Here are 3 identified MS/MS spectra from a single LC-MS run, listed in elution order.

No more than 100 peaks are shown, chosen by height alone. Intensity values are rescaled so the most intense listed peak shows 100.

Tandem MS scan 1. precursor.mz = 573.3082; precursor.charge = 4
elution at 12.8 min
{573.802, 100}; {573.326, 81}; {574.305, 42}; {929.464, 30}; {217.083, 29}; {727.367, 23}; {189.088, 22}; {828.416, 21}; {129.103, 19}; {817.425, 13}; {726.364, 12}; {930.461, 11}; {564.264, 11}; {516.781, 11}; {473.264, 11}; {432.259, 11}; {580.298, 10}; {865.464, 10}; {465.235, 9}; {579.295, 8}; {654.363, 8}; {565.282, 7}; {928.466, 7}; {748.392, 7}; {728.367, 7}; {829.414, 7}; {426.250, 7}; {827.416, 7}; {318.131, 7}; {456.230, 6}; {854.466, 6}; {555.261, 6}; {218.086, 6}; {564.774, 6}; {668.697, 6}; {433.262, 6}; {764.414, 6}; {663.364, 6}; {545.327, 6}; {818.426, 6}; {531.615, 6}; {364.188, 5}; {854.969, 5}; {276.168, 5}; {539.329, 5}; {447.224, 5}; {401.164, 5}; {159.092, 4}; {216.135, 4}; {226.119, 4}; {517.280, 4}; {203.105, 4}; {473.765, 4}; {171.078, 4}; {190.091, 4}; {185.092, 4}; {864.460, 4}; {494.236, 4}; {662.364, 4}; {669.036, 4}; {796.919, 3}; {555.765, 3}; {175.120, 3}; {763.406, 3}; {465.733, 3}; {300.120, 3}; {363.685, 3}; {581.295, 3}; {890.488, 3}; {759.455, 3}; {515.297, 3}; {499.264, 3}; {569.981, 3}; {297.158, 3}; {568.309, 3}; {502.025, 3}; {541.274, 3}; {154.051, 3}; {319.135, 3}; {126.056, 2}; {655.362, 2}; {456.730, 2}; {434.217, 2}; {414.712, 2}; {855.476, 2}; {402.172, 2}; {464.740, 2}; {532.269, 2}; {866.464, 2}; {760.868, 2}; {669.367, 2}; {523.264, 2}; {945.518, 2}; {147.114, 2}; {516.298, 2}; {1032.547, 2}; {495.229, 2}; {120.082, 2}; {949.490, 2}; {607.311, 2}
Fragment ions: 129.103 = y1-H2O+; 147.114 = y1+; 159.092 = W immonium; 494.236 = b5-H2O+; 569.981 = y15+++; 668.697 = y18+++; 669.036 = y18+++ isotope; 669.367 = y18+++ 2nd isotope; 759.455 = y6+; 854.466 = y15++; 854.969 = y15++ isotope; 855.476 = y15++ 2nd isotope
Hits:
* QSAPQAPVEKHDTAAWANIKK: very likely
Formula: C101H160N30O31
Error: +7.5 ppm
Protein match: DUF3787 domain-containing protein (DEACI_1097, A0A8S0WMB6)
Likely interfering peptide: SETTFM[+15.9949]GVTR, 2+, precursor 572.77. Ions: 175.120 = y1+; 217.083 = b2+; 276.168 = y2+; 318.131 = b3+; 432.259 = y4+; 579.295 = y5+; 726.364 = y6+; 827.416 = y7+; 928.466 = y8+

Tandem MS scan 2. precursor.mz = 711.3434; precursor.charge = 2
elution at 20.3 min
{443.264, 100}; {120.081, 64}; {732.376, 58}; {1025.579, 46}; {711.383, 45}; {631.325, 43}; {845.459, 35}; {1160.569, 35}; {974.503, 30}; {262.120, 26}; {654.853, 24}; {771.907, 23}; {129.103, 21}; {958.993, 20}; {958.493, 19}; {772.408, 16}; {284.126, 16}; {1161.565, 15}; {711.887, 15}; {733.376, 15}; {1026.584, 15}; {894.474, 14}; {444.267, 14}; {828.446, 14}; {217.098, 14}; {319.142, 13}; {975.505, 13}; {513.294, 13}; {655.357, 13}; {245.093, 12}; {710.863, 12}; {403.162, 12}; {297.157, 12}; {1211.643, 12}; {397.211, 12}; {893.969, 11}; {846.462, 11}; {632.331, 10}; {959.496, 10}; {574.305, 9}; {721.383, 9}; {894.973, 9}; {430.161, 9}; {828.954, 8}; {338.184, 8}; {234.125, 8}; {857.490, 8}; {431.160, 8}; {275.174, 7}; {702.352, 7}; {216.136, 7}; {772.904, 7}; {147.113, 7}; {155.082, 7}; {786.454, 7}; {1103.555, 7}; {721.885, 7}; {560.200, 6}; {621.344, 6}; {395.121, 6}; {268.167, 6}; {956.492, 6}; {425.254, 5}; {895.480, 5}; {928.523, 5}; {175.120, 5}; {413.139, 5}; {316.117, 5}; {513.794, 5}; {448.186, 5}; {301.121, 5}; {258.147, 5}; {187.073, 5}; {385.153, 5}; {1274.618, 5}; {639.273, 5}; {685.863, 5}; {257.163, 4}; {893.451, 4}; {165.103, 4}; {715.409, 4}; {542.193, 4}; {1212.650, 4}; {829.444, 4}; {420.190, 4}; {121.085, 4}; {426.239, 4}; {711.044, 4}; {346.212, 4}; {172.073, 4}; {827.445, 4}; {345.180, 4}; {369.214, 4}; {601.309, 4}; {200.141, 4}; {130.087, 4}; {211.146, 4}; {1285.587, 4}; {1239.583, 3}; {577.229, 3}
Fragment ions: 120.081 = F immonium; 121.085 = F immonium isotope; 129.103 = y1-H2O+; 130.087 = y1-NH3+; 147.113 = y1+; 172.073 = NG internal; 187.073 = GE internal; 234.125 = a2+; 245.093 = b2-NH3+; 257.163 = y2-H2O+; 258.147 = y2-NH3+; 262.120 = b2+; 275.174 = y2+; 297.157 = PAQ internal; 316.117 = GEE internal; 319.142 = b3+; 346.212 = y3+; 420.190 = a4+; 425.254 = y4-H2O+; 426.239 = y4-NH3+; 430.161 = NGEE internal; 443.264 = y4+; 444.267 = y4+ isotope; 448.186 = b4+; 560.200 = b5-NH3+; 574.305 = y5+; 577.229 = b5+; 631.325 = y6+; 632.331 = y6+ isotope; 732.376 = y7+; 733.376 = y7+ isotope; 827.445 = y8-H2O+; 845.459 = y8+; 846.462 = y8+ isotope; 956.492 = y9-H2O+; 974.503 = y9+; 975.505 = y9+ isotope; 1103.555 = y10+; 1160.569 = y11+; 1161.565 = y11+ isotope; 1274.618 = y12+
Hits:
* FNGEELTGMPAQK: near certain
Formula: C61H96N16O21S
Error: +4.6 ppm
Protein match: ABC transporter (DEACI_0431, A0A8S0WE29)

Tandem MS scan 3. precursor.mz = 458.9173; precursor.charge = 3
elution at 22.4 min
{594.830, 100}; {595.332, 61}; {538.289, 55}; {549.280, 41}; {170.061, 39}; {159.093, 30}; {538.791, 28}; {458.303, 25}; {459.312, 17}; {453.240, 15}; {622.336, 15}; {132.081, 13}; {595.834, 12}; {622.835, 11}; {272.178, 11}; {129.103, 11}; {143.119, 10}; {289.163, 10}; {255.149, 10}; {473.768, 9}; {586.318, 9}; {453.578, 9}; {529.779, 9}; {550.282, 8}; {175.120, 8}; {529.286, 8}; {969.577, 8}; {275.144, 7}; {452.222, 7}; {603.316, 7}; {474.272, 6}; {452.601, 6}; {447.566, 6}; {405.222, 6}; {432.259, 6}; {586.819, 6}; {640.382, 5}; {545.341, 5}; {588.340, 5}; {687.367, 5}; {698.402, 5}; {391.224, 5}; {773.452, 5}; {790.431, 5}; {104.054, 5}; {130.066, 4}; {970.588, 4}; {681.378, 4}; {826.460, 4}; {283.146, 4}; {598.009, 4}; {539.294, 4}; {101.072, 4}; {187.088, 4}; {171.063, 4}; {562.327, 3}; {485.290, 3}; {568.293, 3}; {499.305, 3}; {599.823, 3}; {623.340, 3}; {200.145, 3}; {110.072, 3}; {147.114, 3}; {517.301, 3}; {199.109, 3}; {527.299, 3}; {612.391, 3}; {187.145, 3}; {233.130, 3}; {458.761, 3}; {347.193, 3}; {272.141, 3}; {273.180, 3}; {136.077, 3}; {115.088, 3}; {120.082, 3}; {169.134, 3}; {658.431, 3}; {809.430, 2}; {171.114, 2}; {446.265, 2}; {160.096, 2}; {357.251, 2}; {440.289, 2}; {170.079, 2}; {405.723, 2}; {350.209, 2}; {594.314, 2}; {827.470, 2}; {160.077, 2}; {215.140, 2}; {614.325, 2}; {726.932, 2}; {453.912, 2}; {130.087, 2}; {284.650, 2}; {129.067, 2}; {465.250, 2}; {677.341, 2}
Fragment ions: 101.072 = Q immonium; 136.077 = Y immonium; 159.093 = W immonium; 160.096 = W immonium isotope; 175.120 = y1+; 272.178 = a2+; 273.180 = a2+ isotope; 275.144 = y5++; 284.650 = b4-NH3++; 289.163 = y3+; 405.222 = b6-NH3++; 405.723 = b6-NH3++ isotope; 452.222 = y4+; 453.240 = precursor-NH3+++; 453.578 = precursor-NH3+++ isotope; 453.912 = precursor-NH3+++ 2nd isotope; 465.250 = y8-NH3++; 473.768 = y8++; 474.272 = y8++ isotope; 527.299 = ERLQ internal; 529.286 = y9-H2O++; 529.779 = y9-NH3++; 538.289 = y9++; 538.791 = y9++ isotope; 539.294 = y9++ 2nd isotope; 549.280 = y5+; 550.282 = y5+ isotope; 568.293 = b4-NH3+; 586.318 = y10-NH3++; 586.819 = y10-NH3++ isotope; 594.830 = y10++; 595.332 = y10++ isotope; 595.834 = y10++ 2nd isotope; 677.341 = y6+; 681.378 = b5-NH3+; 698.402 = b5+; 790.431 = y7+; 809.430 = b6-NH3+; 826.460 = b6+; 827.470 = b6+ isotope
Hits:
* WLERLQPYGGR: near certain
Formula: C63H95N19O16
Error: +7.0 ppm
Protein match: GIY-YIG nuclease superfamily (DEACI_1956, A0A8S0WGY0)

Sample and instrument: Source organism: Acididesulfobacillus acetoxydans. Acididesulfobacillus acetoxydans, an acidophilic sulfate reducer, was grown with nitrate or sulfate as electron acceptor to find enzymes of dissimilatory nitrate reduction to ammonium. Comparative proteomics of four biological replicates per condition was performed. Recorded for this sample: strain: DSM 29876; material: cells; medium: anoxic basal medium with glycerol and yeast extract; time: mid-exponential phase; treatment: sulfate as electron acceptor (20 mM sulfate). The proteins underwent trypsin digestion. The measurements used Orbitrap Exploris 480 as the mass spectrometer and HCD for fragmentation.